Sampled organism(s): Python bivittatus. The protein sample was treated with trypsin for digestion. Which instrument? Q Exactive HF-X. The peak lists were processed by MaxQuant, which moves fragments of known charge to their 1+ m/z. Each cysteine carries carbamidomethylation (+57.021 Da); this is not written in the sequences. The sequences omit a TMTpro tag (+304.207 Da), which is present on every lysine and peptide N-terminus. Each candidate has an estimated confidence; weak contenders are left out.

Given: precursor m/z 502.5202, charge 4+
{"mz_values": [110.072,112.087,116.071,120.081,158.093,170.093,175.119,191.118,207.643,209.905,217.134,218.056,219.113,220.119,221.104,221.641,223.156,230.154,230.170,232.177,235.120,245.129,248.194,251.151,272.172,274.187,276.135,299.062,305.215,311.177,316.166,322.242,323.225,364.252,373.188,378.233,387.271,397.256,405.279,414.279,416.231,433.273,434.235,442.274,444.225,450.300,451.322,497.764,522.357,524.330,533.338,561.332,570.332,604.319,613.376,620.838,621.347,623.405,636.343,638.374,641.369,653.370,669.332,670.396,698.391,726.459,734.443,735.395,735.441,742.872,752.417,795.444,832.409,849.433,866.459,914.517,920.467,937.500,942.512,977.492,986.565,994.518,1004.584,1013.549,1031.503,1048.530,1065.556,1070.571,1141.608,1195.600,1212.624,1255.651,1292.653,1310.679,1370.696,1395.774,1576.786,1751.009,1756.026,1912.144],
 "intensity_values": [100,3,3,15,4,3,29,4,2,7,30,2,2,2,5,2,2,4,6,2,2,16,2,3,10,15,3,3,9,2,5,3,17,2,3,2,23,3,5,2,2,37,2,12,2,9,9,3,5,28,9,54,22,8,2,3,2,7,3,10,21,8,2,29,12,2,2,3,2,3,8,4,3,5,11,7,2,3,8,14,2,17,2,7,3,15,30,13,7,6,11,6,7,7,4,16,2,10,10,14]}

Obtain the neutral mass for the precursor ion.
2006.052 Da = 4 × (m/z − 1.00728).

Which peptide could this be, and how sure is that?
- QQHPFAGANNNHLVR - near certain

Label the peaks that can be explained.
175.119 y1 +R
274.187 y2 +V
387.271 y3 +L
524.330 y4 +H
638.374 y5 +N
752.417 y6 +N
866.459 y7 +N
937.500 y8 +A
994.518 y9 +G
497.764 y9++
1065.556 y10 +A
1212.624 y11 +F
433.273 b1 +Q
561.332 b2 +Q
698.391 b3 +H
795.444 b4 +P
942.512 b5 +F
1013.549 b6 +A
1070.571 b7 +G
1141.608 b8 +A
1255.651 b9 +N
158.093 y1-NH3
621.347 y5-NH3
311.177 y5-NH3++
735.395 y6-NH3
849.433 y7-NH3
920.467 y8-NH3
977.492 y9-NH3
1048.530 y10-NH3
1195.600 y11-NH3
1292.653 y12-NH3
405.279 a1
533.338 a2
670.396 a3
914.517 a5
191.118 FA-CO internal
217.134 PF-CO internal
219.113 FA internal
223.156 HL-CO internal
235.120 HP internal
245.129 PF internal
251.151 HL internal
276.135 FAG internal
316.166 PFA internal
373.188 PFAG internal
444.225 PFAGA internal
110.072 H immonium
112.087 R-NH3 immonium
120.081 F immonium
305.215 whole tag

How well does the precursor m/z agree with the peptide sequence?
Compared with the calculated m/z (502.5203), the error amounts to -0.1 ppm.